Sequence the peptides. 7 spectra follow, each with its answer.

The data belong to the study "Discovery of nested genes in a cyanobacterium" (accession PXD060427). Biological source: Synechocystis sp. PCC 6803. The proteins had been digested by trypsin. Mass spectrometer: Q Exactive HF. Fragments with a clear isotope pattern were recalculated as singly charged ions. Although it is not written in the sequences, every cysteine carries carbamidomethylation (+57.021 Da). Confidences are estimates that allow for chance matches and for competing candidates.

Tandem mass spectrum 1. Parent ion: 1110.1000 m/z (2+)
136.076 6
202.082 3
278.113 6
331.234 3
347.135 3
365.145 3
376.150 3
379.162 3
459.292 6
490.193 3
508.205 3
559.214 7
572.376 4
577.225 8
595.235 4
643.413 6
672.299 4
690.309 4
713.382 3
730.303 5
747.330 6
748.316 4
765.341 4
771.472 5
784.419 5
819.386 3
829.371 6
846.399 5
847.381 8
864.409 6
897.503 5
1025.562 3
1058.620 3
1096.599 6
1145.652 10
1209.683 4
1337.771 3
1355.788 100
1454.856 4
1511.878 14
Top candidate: ETYNSLGVPISSTVQAIQAIK
Confidence: 0.99
Marked peaks: 1355.788 (y13+), 1511.878 (y15+), 1145.652 (y11+), 577.225 (b5-H2O+), 847.381 (b8-NH3+), 278.113 (internal-YN), 459.292 (y4+), 747.330 (b7-H2O+), 864.409 (b8+), 136.076 (imm. Y), 643.413 (y6+), 771.472 (y7+), 846.399 (b8-H2O+), 572.376 (y5+), 748.316 (b7-NH3+), 765.341 (b7+), 690.309 (b6-H2O+), 1454.856 (y14+), 595.235 (b5+), 376.150 (b3-H2O+), 490.193 (b4-H2O+), 1058.620 (y10+), 379.162 (internal-TYN), 1337.771 (y13-H2O+), 508.205 (b4+), 331.234 (y3+), 202.082 (internal-NS), 347.135 (internal-YNS-H2O), 365.145 (internal-YNS)

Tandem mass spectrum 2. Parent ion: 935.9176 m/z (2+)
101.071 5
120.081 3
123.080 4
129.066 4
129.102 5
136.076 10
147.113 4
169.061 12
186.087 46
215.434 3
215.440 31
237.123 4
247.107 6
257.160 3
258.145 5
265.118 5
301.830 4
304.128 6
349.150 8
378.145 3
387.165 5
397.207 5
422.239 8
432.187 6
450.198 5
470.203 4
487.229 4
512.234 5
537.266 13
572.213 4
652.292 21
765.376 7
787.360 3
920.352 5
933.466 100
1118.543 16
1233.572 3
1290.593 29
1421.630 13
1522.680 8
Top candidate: GQYTMGDGQPAIDDFQK
Confidence: 0.99
Marked peaks: 933.466 (y8+), 186.087 (b2+), 1290.593 (y12+), 652.292 (y5+), 1118.543 (y10+), 537.266 (y4+), 1421.630 (y13+), 169.061 (b2-NH3+), 136.076 (imm. Y), 349.150 (b3+), 1522.680 (y14+), 422.239 (y3+), 765.376 (y6+), 432.187 (b4-H2O+), 247.107 (internal-YT-H2O), 101.071 (imm. Q), 129.102 (y1-H2O+), 512.234 (internal-PAIDD), 265.118 (internal-YT), 397.207 (internal-PAID), 450.198 (b4+), 258.145 (y2-NH3+), 920.352 (b9-H2O+), 237.123 (internal-YT-CO), 147.113 (y1+), 1233.572 (y11+), 120.081 (imm. F), 257.160 (y2-H2O+)

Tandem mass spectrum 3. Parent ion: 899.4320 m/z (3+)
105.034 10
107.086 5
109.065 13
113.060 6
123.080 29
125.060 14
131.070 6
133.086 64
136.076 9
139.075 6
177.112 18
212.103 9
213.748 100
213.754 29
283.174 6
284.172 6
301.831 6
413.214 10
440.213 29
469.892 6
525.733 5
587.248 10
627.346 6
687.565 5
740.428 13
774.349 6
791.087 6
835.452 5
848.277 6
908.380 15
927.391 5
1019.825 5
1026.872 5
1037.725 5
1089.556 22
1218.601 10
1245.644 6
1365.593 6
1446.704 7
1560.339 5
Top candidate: LGTM[Oxidation]GEYGTPNIDIEEGYITIEHK
Confidence: 0.90
Marked peaks: 440.213 (internal-PNID), 1089.556 (y9+), 908.380 (b9-H2O+), 740.428 (y6+), 1218.601 (y10+), 587.248 (b6-H2O+), 413.214 (y3+), 136.076 (imm. Y), 1446.704 (y12+), 1365.593 (b13+), 284.172 (y2+), 627.346 (y5+)

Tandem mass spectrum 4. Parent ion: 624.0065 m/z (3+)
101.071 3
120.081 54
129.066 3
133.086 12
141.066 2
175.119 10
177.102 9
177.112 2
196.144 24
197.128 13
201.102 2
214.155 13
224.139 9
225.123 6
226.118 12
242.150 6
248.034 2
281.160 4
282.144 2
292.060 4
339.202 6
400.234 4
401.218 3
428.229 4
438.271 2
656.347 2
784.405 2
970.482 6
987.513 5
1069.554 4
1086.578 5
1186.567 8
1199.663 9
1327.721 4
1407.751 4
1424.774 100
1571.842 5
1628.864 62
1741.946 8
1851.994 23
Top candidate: QLGFPQIVWQNEVRR
Confidence: 0.99
Marked peaks: 1424.774 (y11+), 1628.864 (y13+), 120.081 (imm. F), 214.155 (a2+), 226.118 (internal-PQ), 175.119 (y1+), 224.139 (b2-H2O+), 1199.663 (y9+), 1741.946 (y14+), 339.202 (internal-PQI), 225.123 (b2-NH3+), 242.150 (b2+), 970.482 (y7-NH3+), 1086.578 (y8+), 1571.842 (y12+), 987.513 (y7+), 428.229 (b4-H2O+), 1327.721 (y10+), 281.160 (b3-H2O+), 1407.751 (y11-NH3+), 1069.554 (y8-NH3+), 401.218 (y6++), 101.071 (a1+), 784.405 (y6-NH3+), 656.347 (y5-NH3+), 438.271 (internal-PQIV), 282.144 (b3-NH3+)

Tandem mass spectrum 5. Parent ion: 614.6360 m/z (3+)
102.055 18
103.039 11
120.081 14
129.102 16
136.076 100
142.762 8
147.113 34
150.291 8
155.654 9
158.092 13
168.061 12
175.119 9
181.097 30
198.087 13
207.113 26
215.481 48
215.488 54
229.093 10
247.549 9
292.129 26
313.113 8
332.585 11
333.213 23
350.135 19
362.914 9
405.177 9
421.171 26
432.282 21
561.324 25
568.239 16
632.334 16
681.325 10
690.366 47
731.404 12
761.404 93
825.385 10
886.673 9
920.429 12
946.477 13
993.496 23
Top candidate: YQEFLTNNAAEEVSVK
Confidence: 0.99
Marked peaks: 136.076 (imm. Y), 761.404 (y7+), 690.366 (y6+), 147.113 (y1+), 292.129 (b2+), 421.171 (b3+), 561.324 (y5+), 333.213 (y3+), 432.282 (y4+), 102.055 (imm. E), 568.239 (b4+), 129.102 (y1-H2O+), 120.081 (imm. F), 946.477 (y9+), 681.325 (b5+), 229.093 (internal-NN), 405.177 (internal-QEF)

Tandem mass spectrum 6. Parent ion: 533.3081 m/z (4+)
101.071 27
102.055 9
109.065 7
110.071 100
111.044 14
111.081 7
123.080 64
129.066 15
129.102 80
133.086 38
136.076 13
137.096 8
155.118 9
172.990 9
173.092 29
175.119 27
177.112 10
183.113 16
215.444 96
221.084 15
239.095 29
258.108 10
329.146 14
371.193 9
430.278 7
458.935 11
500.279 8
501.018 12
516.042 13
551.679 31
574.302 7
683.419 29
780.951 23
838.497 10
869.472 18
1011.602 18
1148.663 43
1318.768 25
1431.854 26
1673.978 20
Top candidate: KAEQIELGIHTARPGVVVGR
Confidence: 0.99
Marked peaks: 110.071 (imm. H), 1148.663 (y11+), 683.419 (y7+), 101.071 (imm. Q), 175.119 (y1+), 1431.854 (y14+), 1318.768 (y13+), 780.951 (y15++), 1673.978 (y16+), 1011.602 (y10+), 869.472 (b8+), 183.113 (b2-NH3+), 329.146 (internal-AEQ), 371.193 (internal-EQI), 102.055 (imm. E), 430.278 (y4+)

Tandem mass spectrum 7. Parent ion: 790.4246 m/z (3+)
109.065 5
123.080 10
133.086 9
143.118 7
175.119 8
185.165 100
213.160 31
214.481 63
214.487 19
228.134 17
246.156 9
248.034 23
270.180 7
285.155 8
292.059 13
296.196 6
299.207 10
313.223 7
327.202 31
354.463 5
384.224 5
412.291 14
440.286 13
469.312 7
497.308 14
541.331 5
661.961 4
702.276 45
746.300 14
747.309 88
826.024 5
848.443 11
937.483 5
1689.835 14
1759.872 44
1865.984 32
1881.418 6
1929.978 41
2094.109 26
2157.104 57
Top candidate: VLGGIGIAIVSTSHGIM[Oxidation]TDREAR
Confidence: 0.90
Marked peaks: 185.165 (a2+), 2157.104 (y21+), 1759.872 (y16+), 1929.978 (y18+), 1865.984 (y18-CH4SO+), 213.160 (b2+), 327.202 (b4+), 228.134 (internal-LGG), 497.308 (b6+), 412.291 (a5+), 440.286 (b5+), 299.207 (a4+), 246.156 (y2+), 175.119 (y1+), 285.155 (internal-GGIG), 469.312 (a6+), 270.180 (b3+)